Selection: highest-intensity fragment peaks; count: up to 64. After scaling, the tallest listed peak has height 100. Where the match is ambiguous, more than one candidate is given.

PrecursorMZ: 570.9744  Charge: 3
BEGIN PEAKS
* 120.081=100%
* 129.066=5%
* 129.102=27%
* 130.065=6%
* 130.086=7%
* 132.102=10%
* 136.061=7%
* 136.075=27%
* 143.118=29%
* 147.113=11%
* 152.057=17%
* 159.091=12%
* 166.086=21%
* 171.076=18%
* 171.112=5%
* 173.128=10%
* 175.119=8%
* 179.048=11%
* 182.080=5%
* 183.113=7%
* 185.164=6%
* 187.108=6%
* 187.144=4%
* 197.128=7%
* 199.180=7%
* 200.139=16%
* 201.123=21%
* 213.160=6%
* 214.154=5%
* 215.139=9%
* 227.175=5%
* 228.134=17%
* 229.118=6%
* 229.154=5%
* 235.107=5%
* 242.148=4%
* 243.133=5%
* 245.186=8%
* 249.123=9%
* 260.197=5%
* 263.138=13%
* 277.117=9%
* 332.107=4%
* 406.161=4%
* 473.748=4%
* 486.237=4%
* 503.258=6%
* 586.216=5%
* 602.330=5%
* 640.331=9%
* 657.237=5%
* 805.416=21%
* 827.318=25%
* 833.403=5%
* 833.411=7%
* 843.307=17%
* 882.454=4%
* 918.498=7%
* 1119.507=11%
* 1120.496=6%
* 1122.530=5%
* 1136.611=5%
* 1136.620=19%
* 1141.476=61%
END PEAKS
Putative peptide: [Carbamidomethyl]-LGFAGVVQEISFGTTK (35%)
Observed mass: 1709.901 Da
Peak annotations: 147.113 = y1 | 640.331 = y6 | 882.454 = y8 | 171.112 = b1 | 228.134 = b2 | 503.258 = b5 | 602.330 = b6 | 129.102 = y1-H2O | 130.086 = y1-NH3 | 143.118 = a1 | 200.139 = a2 | 120.081 = Imm-F

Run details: The sample material stems from Mus musculus. The sample: strain: NOD; material: pancreatic islets. Protease used: trypsin. Instrument: timsTOF. Where isotope peaks gave a fragment's charge, it was converted to its singly charged m/z.